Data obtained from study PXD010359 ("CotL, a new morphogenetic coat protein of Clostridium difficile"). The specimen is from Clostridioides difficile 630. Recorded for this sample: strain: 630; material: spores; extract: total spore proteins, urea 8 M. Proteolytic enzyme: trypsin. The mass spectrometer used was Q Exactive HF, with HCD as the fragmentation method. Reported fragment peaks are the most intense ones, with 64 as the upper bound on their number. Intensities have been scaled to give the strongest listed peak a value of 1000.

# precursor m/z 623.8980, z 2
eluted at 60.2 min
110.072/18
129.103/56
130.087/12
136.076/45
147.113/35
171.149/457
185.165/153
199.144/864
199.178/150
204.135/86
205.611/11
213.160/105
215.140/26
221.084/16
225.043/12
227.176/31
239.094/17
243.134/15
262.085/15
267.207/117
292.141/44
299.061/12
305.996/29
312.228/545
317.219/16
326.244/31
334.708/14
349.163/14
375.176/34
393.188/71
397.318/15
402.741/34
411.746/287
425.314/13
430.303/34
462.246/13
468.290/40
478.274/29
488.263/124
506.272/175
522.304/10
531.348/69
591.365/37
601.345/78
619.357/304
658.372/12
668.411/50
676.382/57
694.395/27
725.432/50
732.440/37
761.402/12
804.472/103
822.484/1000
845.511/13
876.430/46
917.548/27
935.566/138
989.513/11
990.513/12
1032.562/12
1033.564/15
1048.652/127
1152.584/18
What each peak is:
y1: 147.113
y2: 204.135
y3: 317.219
y4: 430.303
y5: 531.348
y6: 668.411
y6++: 334.708
y7: 725.432
y8: 822.484
y8++: 411.746
y9: 935.566
y9++: 468.290
y10: 1048.652
b2: 199.144
b3: 312.228
b4: 425.314
y1-H2O: 129.103
y1-NH3: 130.087
y8-H2O: 804.472
y8-H2O++: 402.741
a2: 171.149
a4: 397.318
internal TL: 215.140
internal II: 227.176
internal PGH: 292.141
internal PGHT: 393.188
internal PGHTL: 506.272
internal PGHTLI: 619.357
H immonium: 110.072
Plausible peptides:
- VVIIPGHTLIGK, probability 99%
Modifications: none
Chemical formula: C59H103N15O14
Calculated monoisotopic mass: 1245.7809 Da
Source protein: Phage-related cell wall hydrolase (Endolysin) (CD630_18980, Q187L1)
Protein positions: 3-14
Taxon: Clostridioides difficile
Measured neutral mass: 1245.781 Da
Residues whose order the peaks leave open: none
Apparently also in the isolation window: VIIETC(+57.02)YLDEDEKIK/3 at m/z 623.32, with b2 213.160, b3 326.244, y6 761.402, y7 876.430, y8 989.513, y9 1152.584